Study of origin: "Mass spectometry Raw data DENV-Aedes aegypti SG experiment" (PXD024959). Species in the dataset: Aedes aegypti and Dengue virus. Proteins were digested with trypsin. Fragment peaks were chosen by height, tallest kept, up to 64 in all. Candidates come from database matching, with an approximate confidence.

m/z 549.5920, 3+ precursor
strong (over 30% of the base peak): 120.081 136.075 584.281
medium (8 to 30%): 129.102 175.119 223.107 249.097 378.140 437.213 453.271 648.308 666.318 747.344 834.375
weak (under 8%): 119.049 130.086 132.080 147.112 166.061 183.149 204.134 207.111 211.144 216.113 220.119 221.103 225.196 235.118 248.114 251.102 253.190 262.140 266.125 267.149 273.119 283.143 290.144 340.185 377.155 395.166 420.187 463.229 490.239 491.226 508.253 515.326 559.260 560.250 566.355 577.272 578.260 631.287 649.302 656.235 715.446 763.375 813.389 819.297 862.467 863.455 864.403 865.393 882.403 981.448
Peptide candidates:
  QHEISAFSYFFDR - 99%
Molecular formula: C77H103N19O22 | Mass error: +1.0 ppm | Bond coverage: 10 of 12 | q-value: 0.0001
Explained peaks: 120.081 F immonium, 136.075 Y immonium, 175.119 y1, 223.107 SY-CO internal, 248.114 b2-H2O, 249.097 b2-NH3, 251.102 SY internal, 266.125 b2, 273.119 y2-NH3, 290.144 y2, 377.155 b3-H2O, 378.140 b3-NH3, 395.166 b3, 420.187 y3-NH3, 437.213 y3, 490.239 b4-H2O, 491.226 y7²⁺, 508.253 b4, 577.272 b5-H2O, 578.260 b5-NH3, 584.281 y4, 648.308 b6-H2O, 666.318 b6, 747.344 y5, 813.389 b7, 834.375 y6, 882.403 b8-H2O, 981.448 y7